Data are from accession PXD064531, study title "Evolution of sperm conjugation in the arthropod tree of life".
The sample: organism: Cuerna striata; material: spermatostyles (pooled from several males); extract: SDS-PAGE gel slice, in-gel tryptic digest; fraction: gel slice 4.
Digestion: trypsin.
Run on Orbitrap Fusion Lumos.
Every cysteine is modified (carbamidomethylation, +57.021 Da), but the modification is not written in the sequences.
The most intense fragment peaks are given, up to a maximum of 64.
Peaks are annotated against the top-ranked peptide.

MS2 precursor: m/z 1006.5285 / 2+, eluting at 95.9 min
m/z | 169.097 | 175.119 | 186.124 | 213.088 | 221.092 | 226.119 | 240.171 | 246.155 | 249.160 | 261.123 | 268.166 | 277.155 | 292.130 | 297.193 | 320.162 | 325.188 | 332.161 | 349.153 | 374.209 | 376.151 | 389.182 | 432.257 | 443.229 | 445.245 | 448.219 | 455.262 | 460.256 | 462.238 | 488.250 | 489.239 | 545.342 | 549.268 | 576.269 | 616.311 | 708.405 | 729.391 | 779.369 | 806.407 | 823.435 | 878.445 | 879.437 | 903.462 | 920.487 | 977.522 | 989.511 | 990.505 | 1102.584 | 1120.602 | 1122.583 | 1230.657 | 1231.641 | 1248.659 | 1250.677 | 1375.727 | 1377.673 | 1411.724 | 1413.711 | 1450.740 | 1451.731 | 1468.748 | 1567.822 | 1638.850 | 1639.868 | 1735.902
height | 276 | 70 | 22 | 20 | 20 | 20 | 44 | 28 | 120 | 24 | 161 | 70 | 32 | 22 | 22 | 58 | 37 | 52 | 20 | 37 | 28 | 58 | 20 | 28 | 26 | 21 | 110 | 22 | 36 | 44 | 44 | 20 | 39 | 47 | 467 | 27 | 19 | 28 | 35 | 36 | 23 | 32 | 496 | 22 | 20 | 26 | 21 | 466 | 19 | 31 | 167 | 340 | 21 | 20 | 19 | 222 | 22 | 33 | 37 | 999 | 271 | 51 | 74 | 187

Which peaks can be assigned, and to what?
y1 +R	175.119
y2 +A	246.155
y4 +SV	432.257
y5 +L	545.342
y6 +Y	708.405
y7 +D	823.435
y8 +P	920.487
y10 +LS	1120.602
y11 +Q	1248.659
y12 +Y	1411.724
y13 +G	1468.748
y14 +V	1567.822
y15 +A	1638.850
y16 +P	1735.902
b2 +LY	277.155
b3 +P	374.209
b4 +A	445.245
y7-NH3	806.407
y8-NH3	903.462
y9-H2O	989.511
y10-H2O	1102.584
y11-H2O	1230.657
y11-NH3	1231.641
y13-H2O	1450.740
y13-NH3	1451.731
a2	249.160
internal PA	169.097
internal PD	213.088
internal GY	221.092
internal YP	261.123
internal PAV	268.166
internal YQ	292.130
internal VGY	320.162
internal PAVG	325.188
internal YPA	332.161
internal GYQ	349.153
internal PDY	376.151
internal VGYQ	448.219
internal GYQL	462.238
internal PAVGY	488.250
internal PDYL	489.239
internal PDYLS	576.269
internal PAVGYQ	616.311

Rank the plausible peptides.
LYPAVGYQLSPDYLSVAR
Conf.: 0.99

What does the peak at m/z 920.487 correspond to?
It is y8 at m/z 920.487: the last 8 residues (PDYLSVAR), charge 1+.

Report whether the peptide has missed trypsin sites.
Count: 0.

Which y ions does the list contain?
y1, y2, y4, y5, y6, y7, y8, y10, y11, y12, y13, y14, y15 and y16.